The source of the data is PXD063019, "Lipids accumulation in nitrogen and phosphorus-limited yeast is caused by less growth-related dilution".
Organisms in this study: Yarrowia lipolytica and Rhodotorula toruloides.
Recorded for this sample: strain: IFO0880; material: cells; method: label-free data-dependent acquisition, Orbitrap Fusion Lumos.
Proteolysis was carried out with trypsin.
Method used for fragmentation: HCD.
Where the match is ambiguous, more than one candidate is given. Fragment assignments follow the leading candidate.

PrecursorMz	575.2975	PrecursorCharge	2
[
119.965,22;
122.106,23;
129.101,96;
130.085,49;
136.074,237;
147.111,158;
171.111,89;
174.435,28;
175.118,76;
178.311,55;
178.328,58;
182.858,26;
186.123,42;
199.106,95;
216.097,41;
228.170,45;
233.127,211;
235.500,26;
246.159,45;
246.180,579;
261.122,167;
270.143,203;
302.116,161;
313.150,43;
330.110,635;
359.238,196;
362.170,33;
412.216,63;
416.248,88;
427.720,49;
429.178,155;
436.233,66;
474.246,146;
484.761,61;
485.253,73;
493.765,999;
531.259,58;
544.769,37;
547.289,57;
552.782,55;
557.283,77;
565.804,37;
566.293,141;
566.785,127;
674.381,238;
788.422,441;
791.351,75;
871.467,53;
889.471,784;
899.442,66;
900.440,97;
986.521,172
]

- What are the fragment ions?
  175.12 y1 | 359.24 y3 | 674.38 y6 | 788.42 y7 | 889.47 y8 | 986.52 y9 | 493.77 y9++ | 261.12 b2 | 362.17 b3 | 791.35 b7 | 871.47 y8-H2O | 436.23 y8-H2O++ | 484.76 y9-H2O++ | 485.25 y9-NH3++ | 233.13 a2 | 566.29 precursor-H2O++ | 566.79 precursor-NH3++ | 171.11 int. PT-CO | 199.11 int. PT | 216.10 int. TN | 313.15 int. PTN | 412.22 int. PTNV | 136.07 imm(Y)

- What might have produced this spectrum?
  YPTNVTDIAR
Confidence: confident, 99%

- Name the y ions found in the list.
  y1, y3, y6, y7, y8 and y9.

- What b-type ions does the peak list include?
  b2, b3 and b7.

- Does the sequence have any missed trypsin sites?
  No, none.